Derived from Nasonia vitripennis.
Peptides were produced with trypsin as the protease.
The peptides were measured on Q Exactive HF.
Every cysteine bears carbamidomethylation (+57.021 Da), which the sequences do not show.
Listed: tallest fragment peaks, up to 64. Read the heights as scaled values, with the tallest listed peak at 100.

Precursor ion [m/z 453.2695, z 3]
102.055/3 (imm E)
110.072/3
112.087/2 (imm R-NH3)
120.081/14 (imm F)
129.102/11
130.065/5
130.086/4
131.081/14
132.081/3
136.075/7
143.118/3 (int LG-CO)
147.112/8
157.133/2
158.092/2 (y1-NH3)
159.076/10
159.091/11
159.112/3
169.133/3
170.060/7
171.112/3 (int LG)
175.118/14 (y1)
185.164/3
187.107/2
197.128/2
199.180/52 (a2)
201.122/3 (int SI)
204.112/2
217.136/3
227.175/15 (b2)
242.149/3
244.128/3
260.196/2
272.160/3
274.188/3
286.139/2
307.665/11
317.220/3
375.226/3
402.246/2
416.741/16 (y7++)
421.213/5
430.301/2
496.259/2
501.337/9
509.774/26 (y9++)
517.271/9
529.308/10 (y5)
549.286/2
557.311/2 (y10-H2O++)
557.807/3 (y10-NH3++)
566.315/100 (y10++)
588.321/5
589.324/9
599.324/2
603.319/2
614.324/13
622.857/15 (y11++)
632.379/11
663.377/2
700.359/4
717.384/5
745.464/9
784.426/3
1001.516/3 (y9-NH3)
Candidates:
1. LILGEFRPSIGR (confidence 99%)
Molecular formula: C62H104N18O16
Mass error: -0.8 ppm
Cleavages seen: 6 of 11
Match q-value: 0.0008
Further peaks fit a co-eluting peptide: SALMALGLK, 2+, precursor 452.27. Ions: y1 147.112, b2 159.076, y2 260.196, b3 272.160, y3 317.220, y4 430.301, y5 501.337, y6 632.379, y7 745.464